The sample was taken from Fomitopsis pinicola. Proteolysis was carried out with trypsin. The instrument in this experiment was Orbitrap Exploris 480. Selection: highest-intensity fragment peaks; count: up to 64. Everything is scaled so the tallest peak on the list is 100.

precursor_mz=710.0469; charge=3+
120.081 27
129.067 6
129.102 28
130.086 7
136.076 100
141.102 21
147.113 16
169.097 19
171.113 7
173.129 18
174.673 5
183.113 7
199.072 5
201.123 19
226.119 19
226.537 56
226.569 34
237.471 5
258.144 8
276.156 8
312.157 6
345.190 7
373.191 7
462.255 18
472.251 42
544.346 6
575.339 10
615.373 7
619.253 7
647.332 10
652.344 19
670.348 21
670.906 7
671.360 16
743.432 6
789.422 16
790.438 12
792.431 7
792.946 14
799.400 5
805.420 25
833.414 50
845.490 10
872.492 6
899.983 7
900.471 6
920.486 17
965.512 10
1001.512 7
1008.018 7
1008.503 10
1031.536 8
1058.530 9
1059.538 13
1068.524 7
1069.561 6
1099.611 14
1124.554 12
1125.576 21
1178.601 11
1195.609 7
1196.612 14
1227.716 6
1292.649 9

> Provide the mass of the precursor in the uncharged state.
Result 2127.119 Da; calc: (m/z − 1.00728) × 3.

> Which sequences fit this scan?
LSESQGADLKGAVEQAAAAALK
Estimated confidence: 0.99

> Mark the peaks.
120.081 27 ?
129.067 6 ?
129.102 28 y1-H2O
130.086 7 y1-NH3
136.076 100 ?
141.102 21 ?
147.113 16 y1
169.097 19 ?
171.113 7 ?
173.129 18 a2
174.673 5 ?
183.113 7 b2-H2O
199.072 5 ?
201.123 19 b2
226.119 19 ?
226.537 56 ?
226.569 34 ?
237.471 5 ?
258.144 8 ?
276.156 8 ?
312.157 6 b3-H2O
345.190 7 ?
373.191 7 ?
462.255 18 ?
472.251 42 ?
544.346 6 y6
575.339 10 ?
615.373 7 y7
619.253 7 ?
647.332 10 ?
652.344 19 ?
670.348 21 ?
670.906 7 y14(2+)
671.360 16 ?
743.432 6 y8
789.422 16 ?
790.438 12 ?
792.431 7 y17(2+)
792.946 14 ?
799.400 5 ?
805.420 25 ?
833.414 50 ?
845.490 10 ?
872.492 6 y9
899.983 7 y19(2+)
900.471 6 ?
920.486 17 ?
965.512 10 ?
1001.512 7 ?
1008.018 7 y21(2+)
1008.503 10 ?
1031.536 8 ?
1058.530 9 ?
1059.538 13 ?
1068.524 7 b11-H2O
1069.561 6 ?
1099.611 14 y12
1124.554 12 ?
1125.576 21 ?
1178.601 11 ?
1195.609 7 ?
1196.612 14 ?
1227.716 6 y13
1292.649 9 ?
Likely also present: VRTDPTYPAGFMDVISVEK/3 at m/z 709.03, with y2 276.156, y4 462.255, b4 472.251, y5 575.339, b6 670.348, b7 833.414, b10 1058.530, y11 1195.609, y12 1292.649